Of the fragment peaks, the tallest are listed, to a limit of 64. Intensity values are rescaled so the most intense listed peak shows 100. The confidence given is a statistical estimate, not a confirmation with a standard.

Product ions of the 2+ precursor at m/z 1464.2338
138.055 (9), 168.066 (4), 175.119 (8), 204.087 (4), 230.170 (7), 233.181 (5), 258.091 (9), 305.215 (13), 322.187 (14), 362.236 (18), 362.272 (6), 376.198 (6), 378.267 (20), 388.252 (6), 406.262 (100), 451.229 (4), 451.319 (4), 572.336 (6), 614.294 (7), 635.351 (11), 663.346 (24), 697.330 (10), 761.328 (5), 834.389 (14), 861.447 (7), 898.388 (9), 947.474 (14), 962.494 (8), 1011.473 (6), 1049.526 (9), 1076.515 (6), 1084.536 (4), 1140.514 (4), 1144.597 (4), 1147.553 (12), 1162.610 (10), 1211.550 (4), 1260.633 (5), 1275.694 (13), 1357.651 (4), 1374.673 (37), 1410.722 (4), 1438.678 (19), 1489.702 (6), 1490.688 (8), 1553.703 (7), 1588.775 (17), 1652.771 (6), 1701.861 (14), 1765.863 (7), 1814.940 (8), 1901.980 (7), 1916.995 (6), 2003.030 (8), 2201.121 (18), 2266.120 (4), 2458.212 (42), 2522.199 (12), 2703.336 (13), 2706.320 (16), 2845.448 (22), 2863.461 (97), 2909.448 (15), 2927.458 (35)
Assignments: 175.119: y1, 305.215: tag ion, 322.187: y2, 378.267: a1, 406.262: b1, 451.229: y3, 614.294: y4, 635.351: a3, 663.346: b3, 697.330: y5-64, 761.328: y5, 834.389: y6-64, 861.447: b5, 898.388: y6, 947.474: y7-64, 962.494: b6, 1011.473: y7, 1049.526: b7, 1076.515: y8-64, 1084.536: y18^2, 1140.514: y8, 1144.597: b8-18, 1147.553: y9-64, 1162.610: b8, 1211.550: y9, 1260.633: y10-64, 1275.694: b9, 1374.673: y11-64, 1438.678: y11, 1489.702: y12-64, 1490.688: y12-64+i, 1553.703: y12, 1588.775: y13-64, 1652.771: y13, 1701.861: y14-64, 1765.863: y14, 1814.940: y15-64, 1901.980: y16-64, 1916.995: b15, 2003.030: y17-64, 2201.121: y19-64, 2458.212: y21-64, 2522.199: y21, 2927.458: parent
Possible identities: {"[TMTpro]-TPC[Carbamidomethyl]PTTSLLVDNLAELHM[Oxidation]YEFR": "confident, 99%"}
Modifications: a TMTpro tag on the N-terminus, carbamidomethylation on C3 and oxidation on M18; Cleavages seen: 19 of 21; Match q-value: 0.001; Measured neutral mass: 2926.453 Da; Order taken from the database: P2-C3, N12-L13

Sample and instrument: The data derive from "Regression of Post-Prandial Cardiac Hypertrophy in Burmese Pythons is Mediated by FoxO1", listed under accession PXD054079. The sample comes from Python bivittatus. Experimental condition: material: heart ventricle tissue; mixed: pooled feeding timepoints (TMT multiplex). The peptides result from digestion with trypsin. Acquisition was done on Q Exactive HF-X. Fragments with a clear isotope pattern were recalculated as singly charged ions.